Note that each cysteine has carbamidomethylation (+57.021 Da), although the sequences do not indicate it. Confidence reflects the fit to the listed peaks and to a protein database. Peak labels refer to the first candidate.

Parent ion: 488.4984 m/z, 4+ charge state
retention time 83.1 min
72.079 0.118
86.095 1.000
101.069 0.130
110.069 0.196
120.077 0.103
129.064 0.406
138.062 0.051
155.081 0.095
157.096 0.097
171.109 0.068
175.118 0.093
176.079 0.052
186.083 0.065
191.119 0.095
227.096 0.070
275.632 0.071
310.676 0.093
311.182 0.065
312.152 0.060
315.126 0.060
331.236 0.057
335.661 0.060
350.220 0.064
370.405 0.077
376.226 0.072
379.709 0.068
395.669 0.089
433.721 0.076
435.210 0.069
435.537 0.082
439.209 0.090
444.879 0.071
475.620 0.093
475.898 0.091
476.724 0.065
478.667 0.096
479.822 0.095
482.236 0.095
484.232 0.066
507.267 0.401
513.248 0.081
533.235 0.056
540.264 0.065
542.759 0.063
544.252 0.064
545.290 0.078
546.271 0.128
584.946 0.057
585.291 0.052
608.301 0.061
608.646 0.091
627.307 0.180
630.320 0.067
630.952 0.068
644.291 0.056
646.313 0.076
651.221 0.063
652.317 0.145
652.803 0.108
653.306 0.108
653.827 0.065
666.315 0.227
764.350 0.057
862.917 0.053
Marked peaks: -
Best candidate: no peptide assigned

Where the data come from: The sample originates from Haloferax mediterranei ATCC 33500. Sample details: strain: R-4 (ATCC 33500); material: membrane fraction (detergent micelles); genotype: wild type; treatment: anaerobic with 50 mM nitrate (denitrifying); time: 6 days anaerobic incubation; medium: 20% salt water with 0.5% yeast extract; extract: Triton X-100 solubilised membrane proteins; method: reversed-phase peptide LC, positive ESI QTOF, Auto MS/MS. Digestion protease: trypsin. Fragmentation was carried out by CID.